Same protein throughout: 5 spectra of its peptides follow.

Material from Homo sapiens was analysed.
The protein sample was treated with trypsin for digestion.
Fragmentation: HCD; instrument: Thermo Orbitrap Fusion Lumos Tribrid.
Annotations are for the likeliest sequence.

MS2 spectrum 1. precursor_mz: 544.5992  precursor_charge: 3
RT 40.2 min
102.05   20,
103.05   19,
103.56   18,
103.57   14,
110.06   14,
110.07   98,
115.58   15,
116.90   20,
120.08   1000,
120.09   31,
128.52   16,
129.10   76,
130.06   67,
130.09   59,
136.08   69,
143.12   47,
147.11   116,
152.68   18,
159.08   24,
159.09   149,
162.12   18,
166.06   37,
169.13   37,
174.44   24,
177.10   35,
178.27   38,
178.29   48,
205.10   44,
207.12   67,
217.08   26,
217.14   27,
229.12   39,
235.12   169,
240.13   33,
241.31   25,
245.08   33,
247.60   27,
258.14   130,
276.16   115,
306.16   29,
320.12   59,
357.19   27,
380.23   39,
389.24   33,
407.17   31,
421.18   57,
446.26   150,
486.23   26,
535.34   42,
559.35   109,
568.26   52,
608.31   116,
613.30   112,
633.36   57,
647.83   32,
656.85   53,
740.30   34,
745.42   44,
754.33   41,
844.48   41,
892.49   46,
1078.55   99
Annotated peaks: y_1+ (147.11) | y_2+ (276.16) | y_3+ (389.24) | y_4+ (446.26) | y_5+ (559.35) | y_6+ (745.42) | y_7+ (892.49) | y_9+ (1078.55) | y_10++ (608.31) | y_11++ (656.85) | b_2+ (205.10) | b_3+ (320.12) | b_7+ (740.30) | y_1-H2O+ (129.10) | y_1-NH3+ (130.09) | y_2-H2O+ (258.14) | y_11-H2O++ (647.83) | a_2+ (177.10) | int(PH-CO) (207.12) | int(PH) (235.12) | int(WLG) (357.19) | int(GDPH) (407.17) | int(PHGE) (421.18) | int(PHGEF) (568.26) | int(PHGEFW) (754.33) | immonium E (102.05) | immonium H (110.07) | immonium F (120.08) | immonium W (159.09)
Proposed sequence: FGDPHGEFWLGLEK
Confidence: 0.99

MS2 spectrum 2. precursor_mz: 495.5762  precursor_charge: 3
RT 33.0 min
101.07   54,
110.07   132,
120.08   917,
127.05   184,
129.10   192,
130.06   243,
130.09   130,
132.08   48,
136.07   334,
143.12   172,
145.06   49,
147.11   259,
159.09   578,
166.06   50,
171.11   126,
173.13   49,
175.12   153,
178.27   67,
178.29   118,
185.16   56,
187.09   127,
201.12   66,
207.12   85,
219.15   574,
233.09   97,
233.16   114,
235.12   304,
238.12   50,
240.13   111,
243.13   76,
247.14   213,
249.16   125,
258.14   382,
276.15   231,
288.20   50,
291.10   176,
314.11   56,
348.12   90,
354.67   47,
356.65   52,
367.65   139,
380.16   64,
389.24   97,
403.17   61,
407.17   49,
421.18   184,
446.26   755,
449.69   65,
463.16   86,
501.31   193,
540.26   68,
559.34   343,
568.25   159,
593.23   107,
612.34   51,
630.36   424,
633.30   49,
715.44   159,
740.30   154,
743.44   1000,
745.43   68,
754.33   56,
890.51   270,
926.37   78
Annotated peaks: y_1+ (147.11) | y_2+ (276.15) | y_3+ (389.24) | y_4+ (446.26) | y_5+ (559.34) | y_6+ (745.43) | b_4+ (407.17) | b_6+ (593.23) | b_7+ (740.30) | b_8+ (926.37) | y_1-H2O+ (129.10) | y_1-NH3+ (130.09) | y_2-H2O+ (258.14) | a_2+ (145.06) | int(PHGE) (421.18) | int(PHGEF) (568.25) | int(PHGEFW) (754.33) | immonium H (110.07) | immonium F (120.08) | immonium W (159.09)
Proposed sequence: GDPHGEFWLGLEK
Confidence: 0.99

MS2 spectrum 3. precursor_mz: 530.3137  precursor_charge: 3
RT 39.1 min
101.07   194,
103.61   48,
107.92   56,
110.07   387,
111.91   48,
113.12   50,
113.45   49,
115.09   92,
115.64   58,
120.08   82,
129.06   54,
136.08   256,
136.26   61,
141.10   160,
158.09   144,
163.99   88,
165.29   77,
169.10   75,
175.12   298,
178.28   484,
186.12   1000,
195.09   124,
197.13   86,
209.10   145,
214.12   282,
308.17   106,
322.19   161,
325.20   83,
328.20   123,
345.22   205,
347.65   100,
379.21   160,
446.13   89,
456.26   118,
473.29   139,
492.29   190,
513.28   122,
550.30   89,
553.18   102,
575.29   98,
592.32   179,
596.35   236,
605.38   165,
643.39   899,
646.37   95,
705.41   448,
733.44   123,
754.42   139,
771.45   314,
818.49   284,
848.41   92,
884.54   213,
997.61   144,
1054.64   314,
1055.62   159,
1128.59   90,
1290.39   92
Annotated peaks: y_1+ (175.12) | y_3+ (345.22) | y_4+ (473.29) | y_6+ (643.39) | y_7+ (771.45) | y_8+ (884.54) | y_9+ (997.61) | y_10+ (1054.64) | y_11++ (596.35) | b_2+ (214.12) | b_6+ (592.32) | b_7+ (705.41) | b_8+ (818.49) | y_1-NH3+ (158.09) | y_3-NH3+ (328.20) | y_4-NH3+ (456.26) | y_5-NH3+ (513.28) | y_7-NH3+ (754.42) | b_6-NH3+ (575.29) | a_2+ (186.12) | int(HG) (195.09) | int(AH) (209.10) | int(HGL) (308.17) | int(LAH) (322.19) | int(LAHG) (379.21) | immonium Q (101.07) | immonium H (110.07)
Proposed sequence: NVLAHGLLQLGQGLR
Confidence: 0.99

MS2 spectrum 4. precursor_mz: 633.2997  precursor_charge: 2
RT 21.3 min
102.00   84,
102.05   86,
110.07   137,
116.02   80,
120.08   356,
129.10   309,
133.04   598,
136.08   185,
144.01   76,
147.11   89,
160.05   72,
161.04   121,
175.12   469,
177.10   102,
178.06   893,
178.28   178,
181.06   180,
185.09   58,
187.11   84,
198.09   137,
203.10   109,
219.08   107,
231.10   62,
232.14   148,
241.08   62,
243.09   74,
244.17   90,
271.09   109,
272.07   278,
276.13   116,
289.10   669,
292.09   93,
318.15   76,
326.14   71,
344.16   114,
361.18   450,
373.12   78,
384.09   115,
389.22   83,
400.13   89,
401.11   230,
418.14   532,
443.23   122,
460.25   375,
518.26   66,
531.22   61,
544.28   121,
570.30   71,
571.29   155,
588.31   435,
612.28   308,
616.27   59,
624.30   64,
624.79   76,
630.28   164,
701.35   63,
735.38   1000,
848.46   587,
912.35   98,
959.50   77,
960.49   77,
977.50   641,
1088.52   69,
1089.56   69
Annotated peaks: y_1+ (175.12) | y_3+ (361.18) | y_4+ (460.25) | y_5+ (588.31) | y_6+ (735.38) | y_7+ (848.46) | y_8+ (977.50) | b_2+ (289.10) | b_3+ (418.14) | b_4+ (531.22) | y_3-NH3+ (344.16) | y_4-NH3+ (443.23) | y_5-H2O+ (570.30) | y_5-NH3+ (571.29) | y_8-H2O+ (959.50) | y_9-H2O++ (544.28) | b_2-H2O+ (271.09) | b_2-NH3+ (272.07) | b_3-H2O+ (400.13) | b_3-NH3+ (401.11) | a_1+ (133.04) | precursor-H2O++ (624.30) | int(FQ) (276.13) | int(LFQ) (389.22) | int(QELF) (518.26) | immonium E (102.05) | immonium F (120.08) | precursor-H2O++ isotope (624.79)
Proposed sequence: C[Carbamidomethyl]QELFQVGER
Confidence: 0.99

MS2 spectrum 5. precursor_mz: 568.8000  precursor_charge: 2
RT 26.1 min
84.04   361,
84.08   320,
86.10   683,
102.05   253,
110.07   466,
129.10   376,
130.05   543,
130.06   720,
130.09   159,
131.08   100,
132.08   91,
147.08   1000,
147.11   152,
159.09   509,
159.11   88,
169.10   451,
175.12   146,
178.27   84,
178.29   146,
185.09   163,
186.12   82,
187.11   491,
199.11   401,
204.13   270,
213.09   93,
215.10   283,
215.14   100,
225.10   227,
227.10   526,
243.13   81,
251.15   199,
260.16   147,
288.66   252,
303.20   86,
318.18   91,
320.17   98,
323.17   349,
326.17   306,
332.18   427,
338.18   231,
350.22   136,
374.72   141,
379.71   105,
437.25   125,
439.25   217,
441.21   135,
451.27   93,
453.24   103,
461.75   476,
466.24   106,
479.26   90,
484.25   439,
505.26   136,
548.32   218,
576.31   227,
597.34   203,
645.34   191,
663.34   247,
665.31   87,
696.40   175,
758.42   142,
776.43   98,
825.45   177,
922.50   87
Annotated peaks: y_1+ (147.08) | y_2+ (260.16) | y_4+ (484.25) | y_5+ (597.34) | y_6+ (696.40) | y_7+ (825.45) | y_8+ (922.50) | y_8++ (461.75) | b_2+ (215.10) | y_1-NH3+ (130.05) | y_2-NH3+ (243.13) | y_4-H2O+ (466.24) | y_8-NH3++ (453.24) | a_2+ (187.11) | int(LHS-H2O) (320.17) | int(PEV) (326.17) | int(LHS) (338.18) | int(VLH) (350.22) | int(VLHS) (437.25) | int(PEVL) (439.25) | int(LHSL) (451.27) | int(EVLH) (479.26) | int(PEVLH) (576.31) | int(PEVLHS) (663.34) | immonium E-H2O (84.04) | immonium L/I (86.10) | immonium E (102.05) | immonium H (110.07)
Proposed sequence: VDPEVLHSLQ
Confidence: 0.99

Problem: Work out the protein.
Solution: Angiopoietin-related protein 4 (ANGPTL4, Q9BY76).

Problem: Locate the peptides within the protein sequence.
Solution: NVLAHGLLQLGQGLR (42-56), VDPEVLHSLQ (97-106), CQELFQVGER (188-197), FGDPHGEFWLGLEK (248-261), GDPHGEFWLGLEK (249-261).

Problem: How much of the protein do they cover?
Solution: They cover 49 of 406 residues (12%).